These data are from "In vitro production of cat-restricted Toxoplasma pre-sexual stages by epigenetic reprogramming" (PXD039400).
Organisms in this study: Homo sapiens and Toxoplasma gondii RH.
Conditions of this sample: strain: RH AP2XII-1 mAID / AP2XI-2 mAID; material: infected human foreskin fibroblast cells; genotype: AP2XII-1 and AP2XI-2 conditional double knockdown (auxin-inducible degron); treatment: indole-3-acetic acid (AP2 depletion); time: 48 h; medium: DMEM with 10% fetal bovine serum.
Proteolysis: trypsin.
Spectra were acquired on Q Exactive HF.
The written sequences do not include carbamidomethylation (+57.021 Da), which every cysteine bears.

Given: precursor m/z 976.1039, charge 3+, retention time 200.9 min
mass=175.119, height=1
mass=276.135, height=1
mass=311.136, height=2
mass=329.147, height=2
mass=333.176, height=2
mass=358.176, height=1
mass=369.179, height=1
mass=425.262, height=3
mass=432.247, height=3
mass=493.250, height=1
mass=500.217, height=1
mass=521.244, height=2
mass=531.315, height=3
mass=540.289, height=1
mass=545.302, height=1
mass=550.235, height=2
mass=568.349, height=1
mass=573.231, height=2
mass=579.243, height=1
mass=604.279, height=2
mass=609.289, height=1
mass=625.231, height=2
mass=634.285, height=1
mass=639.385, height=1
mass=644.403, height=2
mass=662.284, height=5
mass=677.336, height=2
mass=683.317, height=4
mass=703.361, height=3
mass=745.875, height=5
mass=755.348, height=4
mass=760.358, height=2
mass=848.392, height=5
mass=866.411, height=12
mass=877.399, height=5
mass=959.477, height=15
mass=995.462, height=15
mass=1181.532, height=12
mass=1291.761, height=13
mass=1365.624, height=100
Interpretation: SDTPM(ox)LYAYM(ox)NELPSWEYYDLHR
Confidence: 90%
Theoretical neutral mass: 2925.2626 Da; Residues whose order the peaks leave open: S1-L13, P14-S15, L21-H22
Peak identities: y1 175.12, y3 425.26, y4 540.29, y5 703.36, y6 866.41, y7 995.46, y8 1181.53, y10 1365.62, y10^2+ 683.32, y6-H2O 848.39, internal-PSWE 500.22, internal-PM(ox)LY 521.24, internal-PM(ox)LYAY 755.35